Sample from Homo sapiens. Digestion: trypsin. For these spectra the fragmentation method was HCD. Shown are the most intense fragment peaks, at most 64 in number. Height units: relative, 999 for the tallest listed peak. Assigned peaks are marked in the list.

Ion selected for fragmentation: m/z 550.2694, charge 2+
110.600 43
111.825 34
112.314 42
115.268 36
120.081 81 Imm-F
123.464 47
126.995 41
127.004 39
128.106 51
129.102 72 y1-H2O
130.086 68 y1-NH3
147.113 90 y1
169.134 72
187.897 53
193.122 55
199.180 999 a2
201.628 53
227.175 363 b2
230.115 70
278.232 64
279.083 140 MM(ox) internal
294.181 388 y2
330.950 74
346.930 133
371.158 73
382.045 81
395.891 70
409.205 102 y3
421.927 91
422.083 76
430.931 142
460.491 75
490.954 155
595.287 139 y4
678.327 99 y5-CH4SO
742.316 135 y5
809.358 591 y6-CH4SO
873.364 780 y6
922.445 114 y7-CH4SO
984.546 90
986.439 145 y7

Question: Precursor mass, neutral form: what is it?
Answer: It is 1098.524 Da, since (m/z − 1.00728) × 2 gives that value.

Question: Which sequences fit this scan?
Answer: ILMM(ox)WDFK (98%)

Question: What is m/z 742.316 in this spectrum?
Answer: The peak at m/z 742.316 belongs to y5, i.e. the last 5 residues (MWDFK), charge 1+.

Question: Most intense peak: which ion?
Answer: m/z 199.180 represents a2, namely the first 2 residues (IL), charge 1+, minus CO.

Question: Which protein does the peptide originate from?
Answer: Protein associated with UVRAG as autophagy enhancer (RUBCNL, Q9H714), residues 475 to 482.

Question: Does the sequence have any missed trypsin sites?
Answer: It has none.